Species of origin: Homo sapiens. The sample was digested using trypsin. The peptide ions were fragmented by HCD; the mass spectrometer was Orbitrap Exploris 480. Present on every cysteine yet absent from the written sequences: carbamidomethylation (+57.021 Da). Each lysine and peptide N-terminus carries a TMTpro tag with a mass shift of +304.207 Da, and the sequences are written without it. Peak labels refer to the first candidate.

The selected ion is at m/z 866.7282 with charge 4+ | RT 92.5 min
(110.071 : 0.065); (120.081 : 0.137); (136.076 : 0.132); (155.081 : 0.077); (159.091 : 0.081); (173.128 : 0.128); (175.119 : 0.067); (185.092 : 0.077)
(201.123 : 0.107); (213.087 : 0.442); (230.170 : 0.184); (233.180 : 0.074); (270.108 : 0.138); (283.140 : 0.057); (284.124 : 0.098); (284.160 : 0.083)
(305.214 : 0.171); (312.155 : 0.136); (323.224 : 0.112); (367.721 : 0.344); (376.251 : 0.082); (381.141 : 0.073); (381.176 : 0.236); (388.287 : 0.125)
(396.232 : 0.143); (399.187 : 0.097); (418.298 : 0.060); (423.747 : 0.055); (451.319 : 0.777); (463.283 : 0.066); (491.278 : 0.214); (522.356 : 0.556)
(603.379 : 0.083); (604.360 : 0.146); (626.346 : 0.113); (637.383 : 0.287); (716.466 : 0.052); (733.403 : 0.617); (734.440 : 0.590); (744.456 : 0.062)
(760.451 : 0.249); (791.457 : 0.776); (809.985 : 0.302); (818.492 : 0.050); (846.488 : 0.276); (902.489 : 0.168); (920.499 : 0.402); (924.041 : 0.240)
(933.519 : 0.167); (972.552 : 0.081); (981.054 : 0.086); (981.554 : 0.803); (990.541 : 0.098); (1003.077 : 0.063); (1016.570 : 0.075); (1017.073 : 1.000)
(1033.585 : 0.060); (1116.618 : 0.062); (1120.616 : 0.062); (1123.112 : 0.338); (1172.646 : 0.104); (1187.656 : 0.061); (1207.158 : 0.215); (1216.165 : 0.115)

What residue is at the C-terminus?
Lysine, i.e. K.

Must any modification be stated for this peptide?
No, nothing to report.

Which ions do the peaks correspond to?
1017.073: b14^2, 981.554: b13^2, 451.319: y1, 791.457: y5, 733.403: b4, 734.440: y4, 522.356: y2, 213.087: internal PD, 920.499: y6, 367.721: y4^2, 1123.112: b16^2, 809.985: b10^2, 637.383: y3, 846.488: b5, 760.451: b9^2, 924.041: b12^2, 1207.158: b18-18^2, 491.278: b2, 305.214: whole tag, 902.489: y6-18, 933.519: b6, 604.360: b3, 396.232: y5^2, 270.108: internal GPD, 312.155: internal PDV, 173.128: internal IS-28, 1216.165: b18^2, 201.123: internal IS, 1172.646: b17^2, 990.541: b7, 284.124: internal DAP, 399.187: internal PDVS, 376.251: b1, 972.552: b13-18^2, 155.081: internal GP, 185.092: internal PD-28, 463.283: a2, 1120.616: y8, 744.456: internal PKVD, 1033.585: y7, 818.492: a5

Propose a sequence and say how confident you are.
ADIEISGPKVDIDAPDVSIEGPDAK (99%)

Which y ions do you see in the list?
y1, y2, y3, y4, y5, y6, y7 and y8.

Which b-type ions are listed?
b1, b2, b3, b4, b5, b6, b7, b9, b10, b12, b13, b14, b16, b17 and b18.

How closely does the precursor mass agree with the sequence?
Since the calculated m/z is 866.7302, the error works out to -2.3 ppm.